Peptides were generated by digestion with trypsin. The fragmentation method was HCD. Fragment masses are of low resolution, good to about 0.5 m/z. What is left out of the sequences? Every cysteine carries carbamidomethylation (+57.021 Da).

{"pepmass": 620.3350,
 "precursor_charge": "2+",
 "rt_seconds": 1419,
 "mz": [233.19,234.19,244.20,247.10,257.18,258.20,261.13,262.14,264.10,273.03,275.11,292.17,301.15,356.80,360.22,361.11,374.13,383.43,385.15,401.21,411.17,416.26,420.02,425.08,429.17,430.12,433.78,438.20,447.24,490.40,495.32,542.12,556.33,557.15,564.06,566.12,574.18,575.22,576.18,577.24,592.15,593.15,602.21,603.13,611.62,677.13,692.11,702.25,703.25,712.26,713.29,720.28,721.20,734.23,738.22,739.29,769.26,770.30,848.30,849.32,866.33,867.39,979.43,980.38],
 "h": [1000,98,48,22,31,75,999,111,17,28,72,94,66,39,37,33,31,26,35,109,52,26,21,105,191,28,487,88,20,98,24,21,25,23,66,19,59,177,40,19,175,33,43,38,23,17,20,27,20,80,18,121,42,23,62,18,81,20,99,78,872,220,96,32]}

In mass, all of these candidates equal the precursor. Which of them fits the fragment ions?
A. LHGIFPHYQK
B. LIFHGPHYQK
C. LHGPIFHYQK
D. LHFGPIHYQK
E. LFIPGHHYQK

Choose E, LFIPGHHYQK. Count the b and y ions that match: 5 for A, 7 for B, 5 for C, 5 for D and 14 for E.

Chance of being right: 99%
Annotated peaks: 233.19 a2, 257.18 y2-H2O, 261.13 b2, 275.11 y2, 374.13 b3, 385.15 y6^2+, 433.78 y7^2+, 438.20 y3, 490.40 y8^2+, 575.22 y4, 576.18 y4 13C, 712.26 y5, 713.29 y5 13C, 769.26 y6, 770.30 y6 13C, 848.30 y7-H2O, 866.33 y7, 867.39 y7 13C, 979.43 y8, 980.38 y8 13C